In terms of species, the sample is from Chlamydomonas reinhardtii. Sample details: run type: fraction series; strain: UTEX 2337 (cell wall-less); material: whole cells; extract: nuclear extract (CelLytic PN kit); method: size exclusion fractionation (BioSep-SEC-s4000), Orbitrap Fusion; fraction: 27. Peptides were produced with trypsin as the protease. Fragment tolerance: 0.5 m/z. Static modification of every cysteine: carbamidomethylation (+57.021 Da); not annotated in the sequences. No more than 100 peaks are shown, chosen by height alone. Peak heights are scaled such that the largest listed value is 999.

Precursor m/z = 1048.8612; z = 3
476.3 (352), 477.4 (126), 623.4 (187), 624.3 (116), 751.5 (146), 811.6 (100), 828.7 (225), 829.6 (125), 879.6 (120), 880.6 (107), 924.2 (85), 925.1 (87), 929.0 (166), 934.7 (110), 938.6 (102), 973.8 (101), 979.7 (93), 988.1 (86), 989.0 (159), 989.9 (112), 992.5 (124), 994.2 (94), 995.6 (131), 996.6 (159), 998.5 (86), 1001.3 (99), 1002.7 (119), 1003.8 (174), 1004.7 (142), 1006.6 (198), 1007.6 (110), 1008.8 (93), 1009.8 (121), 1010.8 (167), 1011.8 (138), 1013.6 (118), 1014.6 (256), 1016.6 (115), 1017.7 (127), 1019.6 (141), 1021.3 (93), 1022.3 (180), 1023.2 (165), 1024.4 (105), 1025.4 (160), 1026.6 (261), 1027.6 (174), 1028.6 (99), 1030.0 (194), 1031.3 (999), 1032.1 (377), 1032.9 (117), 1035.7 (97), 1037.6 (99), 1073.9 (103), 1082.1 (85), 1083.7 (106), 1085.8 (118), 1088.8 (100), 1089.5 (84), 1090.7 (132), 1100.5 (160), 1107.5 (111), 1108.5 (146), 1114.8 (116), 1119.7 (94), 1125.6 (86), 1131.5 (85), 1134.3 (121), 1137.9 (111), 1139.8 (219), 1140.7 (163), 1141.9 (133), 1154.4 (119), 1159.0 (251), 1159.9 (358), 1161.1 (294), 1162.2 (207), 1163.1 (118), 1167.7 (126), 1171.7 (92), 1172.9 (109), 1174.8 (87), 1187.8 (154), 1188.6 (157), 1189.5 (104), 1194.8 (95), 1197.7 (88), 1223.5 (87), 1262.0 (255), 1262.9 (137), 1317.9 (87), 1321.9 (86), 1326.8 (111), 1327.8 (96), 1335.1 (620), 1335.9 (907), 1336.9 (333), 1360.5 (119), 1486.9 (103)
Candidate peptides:
#1 ILFVQNLPETSN(deam)EAM(ox)LGMLFQQFPGFR, 0.55
#2 ILFVQNLPETSN(deam)EAMLGM(ox)LFQQFPGFR, 0.15
#3 ILFVQNLPETSNEAM(ox)LGMLFQQFPGFR isolated at M+1, 0.10
#4 another sequence or form, 0.20
Precursor neutral mass: 3143.562 Da
Peak labels under the best match:
- 476.3: y4
- 623.4: y5
- 751.5: y6
- 879.6: y7
- 1026.6: y8
- 1139.8: y9
- 995.6: y17^2
- 1003.8: b18^2
- 1197.7: b21^2
- 1335.1: b23^2
- 477.4: y4 isotope
- 1027.6: y8 isotope
- 1140.7: y9 isotope